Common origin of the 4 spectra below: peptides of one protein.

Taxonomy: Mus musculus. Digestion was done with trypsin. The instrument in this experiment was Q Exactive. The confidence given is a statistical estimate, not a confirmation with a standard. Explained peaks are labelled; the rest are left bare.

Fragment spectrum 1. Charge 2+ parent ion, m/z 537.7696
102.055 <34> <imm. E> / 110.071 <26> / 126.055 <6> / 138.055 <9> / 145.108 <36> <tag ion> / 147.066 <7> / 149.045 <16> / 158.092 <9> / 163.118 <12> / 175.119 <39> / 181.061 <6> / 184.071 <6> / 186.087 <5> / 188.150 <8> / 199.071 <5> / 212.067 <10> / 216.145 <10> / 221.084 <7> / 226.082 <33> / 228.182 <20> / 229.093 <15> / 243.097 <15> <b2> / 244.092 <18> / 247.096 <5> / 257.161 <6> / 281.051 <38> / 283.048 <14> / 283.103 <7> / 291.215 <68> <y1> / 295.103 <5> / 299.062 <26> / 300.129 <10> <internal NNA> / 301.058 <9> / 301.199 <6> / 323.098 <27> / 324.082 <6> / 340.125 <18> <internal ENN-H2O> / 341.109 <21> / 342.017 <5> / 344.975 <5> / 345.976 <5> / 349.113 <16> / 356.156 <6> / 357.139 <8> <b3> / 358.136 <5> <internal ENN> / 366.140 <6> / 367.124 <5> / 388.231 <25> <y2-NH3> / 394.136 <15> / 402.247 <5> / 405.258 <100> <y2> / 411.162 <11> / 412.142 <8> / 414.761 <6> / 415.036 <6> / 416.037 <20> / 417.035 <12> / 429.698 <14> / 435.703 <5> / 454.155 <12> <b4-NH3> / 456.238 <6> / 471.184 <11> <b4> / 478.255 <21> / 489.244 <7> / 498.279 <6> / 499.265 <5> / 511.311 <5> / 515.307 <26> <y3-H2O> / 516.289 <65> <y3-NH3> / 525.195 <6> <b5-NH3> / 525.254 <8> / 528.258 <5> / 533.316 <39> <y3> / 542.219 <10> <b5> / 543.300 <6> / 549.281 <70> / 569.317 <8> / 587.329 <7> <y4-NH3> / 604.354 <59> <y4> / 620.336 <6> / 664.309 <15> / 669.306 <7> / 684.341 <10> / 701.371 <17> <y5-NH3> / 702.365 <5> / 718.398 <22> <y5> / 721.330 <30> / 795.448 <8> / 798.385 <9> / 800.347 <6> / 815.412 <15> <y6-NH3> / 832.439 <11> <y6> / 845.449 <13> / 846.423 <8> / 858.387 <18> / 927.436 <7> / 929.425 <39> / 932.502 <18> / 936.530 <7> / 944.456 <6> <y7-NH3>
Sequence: (+42.01)-AENNAQNK(+144.10)
P(correct): 99%

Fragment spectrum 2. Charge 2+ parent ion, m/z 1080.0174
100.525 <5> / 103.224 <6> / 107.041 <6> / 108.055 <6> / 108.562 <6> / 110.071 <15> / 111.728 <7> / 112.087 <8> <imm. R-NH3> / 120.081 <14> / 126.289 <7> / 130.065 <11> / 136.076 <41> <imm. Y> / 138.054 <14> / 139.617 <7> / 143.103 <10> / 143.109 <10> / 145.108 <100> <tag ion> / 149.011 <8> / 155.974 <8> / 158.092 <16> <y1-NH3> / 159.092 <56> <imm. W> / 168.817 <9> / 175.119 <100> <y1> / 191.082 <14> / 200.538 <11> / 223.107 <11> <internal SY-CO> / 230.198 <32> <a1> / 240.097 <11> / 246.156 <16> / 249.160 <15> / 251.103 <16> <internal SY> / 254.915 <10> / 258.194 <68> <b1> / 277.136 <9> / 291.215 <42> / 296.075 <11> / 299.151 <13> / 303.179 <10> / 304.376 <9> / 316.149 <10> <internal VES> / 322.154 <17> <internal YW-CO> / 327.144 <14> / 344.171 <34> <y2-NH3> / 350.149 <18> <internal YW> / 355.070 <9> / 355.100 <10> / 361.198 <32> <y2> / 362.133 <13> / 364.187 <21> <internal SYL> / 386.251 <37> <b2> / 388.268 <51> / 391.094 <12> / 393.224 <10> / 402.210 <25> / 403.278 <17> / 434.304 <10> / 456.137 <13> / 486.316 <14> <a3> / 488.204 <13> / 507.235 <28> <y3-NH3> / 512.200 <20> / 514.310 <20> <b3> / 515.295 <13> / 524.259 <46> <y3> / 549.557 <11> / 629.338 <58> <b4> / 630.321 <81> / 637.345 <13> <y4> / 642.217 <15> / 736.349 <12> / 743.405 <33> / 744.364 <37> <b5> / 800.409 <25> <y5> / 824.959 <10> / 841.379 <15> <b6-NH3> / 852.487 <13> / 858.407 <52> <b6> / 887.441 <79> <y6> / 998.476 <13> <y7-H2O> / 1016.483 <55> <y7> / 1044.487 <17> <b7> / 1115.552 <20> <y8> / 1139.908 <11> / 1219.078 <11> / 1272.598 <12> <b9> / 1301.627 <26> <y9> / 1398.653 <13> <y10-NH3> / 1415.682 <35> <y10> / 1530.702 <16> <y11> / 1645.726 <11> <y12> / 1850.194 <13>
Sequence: (+144.10)-LQQDDNWVESYLYWR
P(correct): 99%

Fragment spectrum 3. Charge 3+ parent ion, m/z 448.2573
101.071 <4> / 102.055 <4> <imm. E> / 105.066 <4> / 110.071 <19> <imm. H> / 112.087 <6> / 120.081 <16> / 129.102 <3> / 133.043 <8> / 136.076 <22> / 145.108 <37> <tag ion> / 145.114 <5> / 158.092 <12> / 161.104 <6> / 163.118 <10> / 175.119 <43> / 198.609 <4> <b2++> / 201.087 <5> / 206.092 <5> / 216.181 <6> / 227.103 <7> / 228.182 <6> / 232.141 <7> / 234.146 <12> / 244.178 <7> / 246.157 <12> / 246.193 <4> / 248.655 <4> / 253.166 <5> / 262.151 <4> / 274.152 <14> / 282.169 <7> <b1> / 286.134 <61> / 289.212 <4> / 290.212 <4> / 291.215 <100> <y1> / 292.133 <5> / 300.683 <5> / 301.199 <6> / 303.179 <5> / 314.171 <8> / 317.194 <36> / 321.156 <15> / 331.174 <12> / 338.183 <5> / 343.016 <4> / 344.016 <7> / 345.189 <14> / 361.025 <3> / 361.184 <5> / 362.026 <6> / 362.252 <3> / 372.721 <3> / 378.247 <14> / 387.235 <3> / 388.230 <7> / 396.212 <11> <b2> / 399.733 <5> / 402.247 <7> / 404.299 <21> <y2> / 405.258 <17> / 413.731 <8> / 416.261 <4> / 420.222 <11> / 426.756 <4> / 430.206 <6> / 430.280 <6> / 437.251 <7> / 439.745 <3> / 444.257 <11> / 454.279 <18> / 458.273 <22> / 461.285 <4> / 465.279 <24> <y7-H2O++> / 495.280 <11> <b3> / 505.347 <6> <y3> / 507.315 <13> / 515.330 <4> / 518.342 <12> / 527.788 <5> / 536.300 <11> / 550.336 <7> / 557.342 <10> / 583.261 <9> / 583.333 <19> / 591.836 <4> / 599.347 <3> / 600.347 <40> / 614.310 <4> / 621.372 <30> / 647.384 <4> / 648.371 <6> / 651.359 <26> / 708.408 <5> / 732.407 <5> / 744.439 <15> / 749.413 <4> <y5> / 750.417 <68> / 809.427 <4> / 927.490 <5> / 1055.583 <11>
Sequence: (+144.10)-HNVVDETLK(+144.10)
P(correct): 99%

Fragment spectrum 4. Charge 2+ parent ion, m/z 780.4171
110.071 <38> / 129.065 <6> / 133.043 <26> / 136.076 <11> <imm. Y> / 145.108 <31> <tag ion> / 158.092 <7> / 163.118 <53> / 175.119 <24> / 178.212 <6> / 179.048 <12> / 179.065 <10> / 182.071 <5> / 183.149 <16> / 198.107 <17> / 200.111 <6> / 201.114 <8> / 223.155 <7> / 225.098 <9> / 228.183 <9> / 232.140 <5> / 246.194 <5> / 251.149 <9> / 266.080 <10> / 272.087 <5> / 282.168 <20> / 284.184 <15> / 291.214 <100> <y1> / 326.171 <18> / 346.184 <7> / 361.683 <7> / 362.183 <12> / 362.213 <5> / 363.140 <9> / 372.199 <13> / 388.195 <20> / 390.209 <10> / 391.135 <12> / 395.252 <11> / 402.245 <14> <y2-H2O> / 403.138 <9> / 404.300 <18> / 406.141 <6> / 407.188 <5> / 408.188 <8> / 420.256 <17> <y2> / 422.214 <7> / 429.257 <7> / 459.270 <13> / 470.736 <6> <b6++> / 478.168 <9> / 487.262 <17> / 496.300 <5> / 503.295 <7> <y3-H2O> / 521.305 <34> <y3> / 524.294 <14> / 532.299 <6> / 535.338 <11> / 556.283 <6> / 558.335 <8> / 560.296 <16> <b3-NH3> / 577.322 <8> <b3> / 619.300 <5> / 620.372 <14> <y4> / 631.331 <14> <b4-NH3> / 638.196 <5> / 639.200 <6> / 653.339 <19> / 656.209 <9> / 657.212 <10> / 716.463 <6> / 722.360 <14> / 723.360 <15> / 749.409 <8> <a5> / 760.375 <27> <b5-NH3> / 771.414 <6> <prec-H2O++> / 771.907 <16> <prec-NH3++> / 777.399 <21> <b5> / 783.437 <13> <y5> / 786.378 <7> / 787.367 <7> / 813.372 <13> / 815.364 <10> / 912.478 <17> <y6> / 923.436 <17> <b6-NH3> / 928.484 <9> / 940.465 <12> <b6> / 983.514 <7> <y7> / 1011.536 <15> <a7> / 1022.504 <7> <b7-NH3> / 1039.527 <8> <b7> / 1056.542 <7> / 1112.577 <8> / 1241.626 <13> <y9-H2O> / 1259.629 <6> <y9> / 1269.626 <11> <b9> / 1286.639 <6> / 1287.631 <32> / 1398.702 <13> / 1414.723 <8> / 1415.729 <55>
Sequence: (+144.10)-RFEAEYVTEK(+144.10)
P(correct): 99%

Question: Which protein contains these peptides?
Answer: Motile sperm domain-containing protein 2 (Mospd2, Q9CWP6).

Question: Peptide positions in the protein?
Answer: AENNAQNK (2-9), RFEAEYVTEK (19-28), LQQDDNWVESYLYWR (40-54), HNVVDETLK (55-63).

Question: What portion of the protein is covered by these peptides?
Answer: 8%, that is 42 of 518 residues.